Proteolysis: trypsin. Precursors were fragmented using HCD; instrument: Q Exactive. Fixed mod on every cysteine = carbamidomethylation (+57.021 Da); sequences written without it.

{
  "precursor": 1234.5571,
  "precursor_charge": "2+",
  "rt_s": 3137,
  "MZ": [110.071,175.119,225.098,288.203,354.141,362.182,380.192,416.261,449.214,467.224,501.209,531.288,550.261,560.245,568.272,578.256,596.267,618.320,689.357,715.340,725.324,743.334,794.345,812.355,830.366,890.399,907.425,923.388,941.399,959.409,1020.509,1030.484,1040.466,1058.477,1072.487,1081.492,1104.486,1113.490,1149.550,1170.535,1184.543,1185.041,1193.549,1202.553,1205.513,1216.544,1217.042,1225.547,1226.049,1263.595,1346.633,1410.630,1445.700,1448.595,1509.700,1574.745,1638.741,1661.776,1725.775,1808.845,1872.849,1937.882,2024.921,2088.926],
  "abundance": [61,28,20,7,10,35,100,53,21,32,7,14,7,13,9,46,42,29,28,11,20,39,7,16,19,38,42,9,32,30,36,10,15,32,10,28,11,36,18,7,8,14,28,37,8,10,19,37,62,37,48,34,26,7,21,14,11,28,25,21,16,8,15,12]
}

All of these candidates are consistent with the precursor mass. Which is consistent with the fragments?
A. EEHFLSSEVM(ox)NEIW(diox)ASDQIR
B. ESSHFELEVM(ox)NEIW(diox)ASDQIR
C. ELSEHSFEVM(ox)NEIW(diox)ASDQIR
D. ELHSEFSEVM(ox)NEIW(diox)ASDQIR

ELHSEFSEVM(ox)NEIW(diox)ASDQIR, listed as D. Per candidate, the matched b and y ions number 20 for A, 18 for B, 21 for C and 26 for D.

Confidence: 0.90
Peak assignments: b3 at 380.192, precursor-17(2+) at 1226.049, imm(H) at 110.071, y3 at 416.261, y11-64 at 1346.633, b5-18 at 578.256, b5 at 596.267, y7 at 907.425, b6 at 743.334, y7-17 at 890.399, precursor-64(2+) at 1202.553, y10 at 1263.595, precursor-18(2+) at 1225.547, y18(2+) at 1113.490, y8 at 1020.509, b3-18 at 362.182, y11 at 1410.630, b8-18 at 941.399, b9 at 1058.477, b4 at 467.224, b8 at 959.409, y5 at 618.320, y14-64 at 1661.776, y18-64(2+) at 1081.492, y1 at 175.119, y6 at 689.357, y12-64 at 1445.700, y14 at 1725.775, b4-18 at 449.214, y12 at 1509.700, y15-64 at 1808.845, b6-18 at 725.324, int(HS) at 225.098, b7 at 830.366, y9 at 1149.550, b7-18 at 812.355, y15 at 1872.849, y17-64 at 2024.921, b9-18 at 1040.466, y13-64 at 1574.745, y4 at 531.288, y17 at 2088.926, a6 at 715.340, y13 at 1638.741, y18-18(2+) at 1104.486, a9 at 1030.484, int(HSE) at 354.141, a5 at 568.272, b10 at 1205.513, y16-64 at 1937.882, int(HSEF) at 501.209, b12 at 1448.595, y2 at 288.203